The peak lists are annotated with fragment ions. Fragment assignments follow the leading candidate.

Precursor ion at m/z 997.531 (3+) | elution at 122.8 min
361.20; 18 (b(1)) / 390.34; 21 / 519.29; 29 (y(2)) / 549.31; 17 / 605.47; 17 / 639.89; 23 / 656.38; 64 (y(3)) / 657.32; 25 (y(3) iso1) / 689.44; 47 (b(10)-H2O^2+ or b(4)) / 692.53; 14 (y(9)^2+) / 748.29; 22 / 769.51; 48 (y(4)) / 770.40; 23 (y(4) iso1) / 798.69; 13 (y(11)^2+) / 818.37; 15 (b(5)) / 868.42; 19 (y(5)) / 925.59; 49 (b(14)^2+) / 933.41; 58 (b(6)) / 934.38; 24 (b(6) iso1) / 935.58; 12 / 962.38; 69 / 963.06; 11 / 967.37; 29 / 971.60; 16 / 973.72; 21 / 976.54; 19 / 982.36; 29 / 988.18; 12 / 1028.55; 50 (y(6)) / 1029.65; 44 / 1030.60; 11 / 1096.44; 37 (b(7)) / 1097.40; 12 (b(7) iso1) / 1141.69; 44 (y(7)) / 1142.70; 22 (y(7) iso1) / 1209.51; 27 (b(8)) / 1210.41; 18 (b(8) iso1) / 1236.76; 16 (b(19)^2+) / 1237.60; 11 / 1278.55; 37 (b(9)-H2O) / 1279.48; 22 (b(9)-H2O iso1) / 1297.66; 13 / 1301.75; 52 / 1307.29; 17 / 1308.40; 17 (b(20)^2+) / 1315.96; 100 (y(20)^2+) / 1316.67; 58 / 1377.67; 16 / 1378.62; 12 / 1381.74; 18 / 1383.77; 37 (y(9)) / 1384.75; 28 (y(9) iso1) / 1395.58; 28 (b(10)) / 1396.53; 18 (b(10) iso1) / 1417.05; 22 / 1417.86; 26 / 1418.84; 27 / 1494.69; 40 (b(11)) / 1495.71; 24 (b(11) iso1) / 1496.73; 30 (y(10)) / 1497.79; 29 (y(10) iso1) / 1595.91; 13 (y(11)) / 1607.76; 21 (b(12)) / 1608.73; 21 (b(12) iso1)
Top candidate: [TMT6plex]-MPC[Carbamidomethyl]AEDYLSVVLNQLC[Carbamidomethyl]VLHE[Methyl]K[TMT6plex] (90%)
Modified residues: a TMT 6/10/11-plex tag on the N-terminus, carbamidomethylation on C3, carbamidomethylation on C16, methylation on E20 and a TMT 6/10/11-plex tag on K21; Calculated monoisotopic mass: 2989.5481 Da; Intensity explained: 64%; Cleavages seen: 15 of 20; Protein match: Albumin (ALB, P02768); Species: Homo sapiens; Precursor neutral mass: 2989.571 Da; Order not shown by the fragments: P2-E5, S9-V10, N13-Q14

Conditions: The sample was prepared from Homo sapiens. Recorded for this sample: material: formalin-fixed paraffin-embedded tumour tissue; clinical group: soft tissue sarcoma; mixed: 10 sarcoma patient samples plus pooled reference; fraction: high-pH fraction 04. The proteins were cleaved with trypsin. Data were collected with CID fragmentation on Orbitrap Fusion Lumos. Fragment m/z values are accurate only to about 0.5.